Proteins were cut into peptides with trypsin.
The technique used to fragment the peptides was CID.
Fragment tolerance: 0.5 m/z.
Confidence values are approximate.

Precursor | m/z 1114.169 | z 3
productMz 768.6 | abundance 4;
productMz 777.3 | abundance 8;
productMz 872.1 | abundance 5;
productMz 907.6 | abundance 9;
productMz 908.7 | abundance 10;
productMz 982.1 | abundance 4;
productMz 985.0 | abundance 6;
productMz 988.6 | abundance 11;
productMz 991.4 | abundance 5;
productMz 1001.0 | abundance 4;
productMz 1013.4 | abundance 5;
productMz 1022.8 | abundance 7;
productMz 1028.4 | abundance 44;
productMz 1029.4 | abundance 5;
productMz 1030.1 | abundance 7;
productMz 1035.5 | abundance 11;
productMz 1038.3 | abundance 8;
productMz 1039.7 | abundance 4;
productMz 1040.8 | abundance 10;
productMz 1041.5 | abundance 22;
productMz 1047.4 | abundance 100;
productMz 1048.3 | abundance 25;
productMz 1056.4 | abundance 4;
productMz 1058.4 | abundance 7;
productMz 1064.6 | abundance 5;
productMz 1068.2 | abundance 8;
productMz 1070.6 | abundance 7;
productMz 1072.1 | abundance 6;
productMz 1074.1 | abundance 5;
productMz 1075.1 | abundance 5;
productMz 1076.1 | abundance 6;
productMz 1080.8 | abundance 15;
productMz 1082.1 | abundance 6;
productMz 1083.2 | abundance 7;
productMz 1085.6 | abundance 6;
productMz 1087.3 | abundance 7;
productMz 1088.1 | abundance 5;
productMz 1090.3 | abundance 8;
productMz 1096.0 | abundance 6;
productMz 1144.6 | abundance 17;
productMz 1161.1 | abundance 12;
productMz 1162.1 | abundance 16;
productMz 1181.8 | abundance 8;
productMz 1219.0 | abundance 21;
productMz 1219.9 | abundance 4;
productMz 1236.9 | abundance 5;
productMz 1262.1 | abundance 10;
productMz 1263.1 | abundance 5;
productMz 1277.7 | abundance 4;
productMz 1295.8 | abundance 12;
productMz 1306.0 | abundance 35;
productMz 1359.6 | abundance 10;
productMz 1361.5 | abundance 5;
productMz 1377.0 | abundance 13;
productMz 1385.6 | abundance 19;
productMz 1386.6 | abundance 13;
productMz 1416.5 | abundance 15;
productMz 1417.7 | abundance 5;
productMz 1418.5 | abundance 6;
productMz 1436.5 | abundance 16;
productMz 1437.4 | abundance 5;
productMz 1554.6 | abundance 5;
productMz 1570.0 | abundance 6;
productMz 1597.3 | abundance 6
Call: SLGPNTC[Carbamidomethyl]SSN[Deamidated]GSSLYFIHGPNLYC[Carbamidomethyl]YSSIDK as its M+1 isotope
Estimated confidence: 90%
Competing matches: -
Molecular formula: C145H215N37O50S2
Calculated mass: 3338.4860 Da
Bonds covered: 15 of 29
Order not shown by the fragments: S1-L2, P4-N5, G11-Y15, F16-I17, N21-L22, Y23-D29
Ions assigned: {"y13^2+": 777.3, "y15^2+": 907.6, "y27^3+": 1028.4, "y8": 1035.5, "b20^2+": 1039.7, "y28^3+": 1047.4, "b11-H2O": 1058.4, "y20^2+": 1161.1, "y21^2+": 1219.0, "y22^2+": 1262.1, "y23^2+": 1306.0, "y11": 1359.6, "y24^2+": 1385.6, "y12": 1416.5, "y12 isotope": 1417.7, "y25^2+": 1436.5, "b29^2+": 1597.3}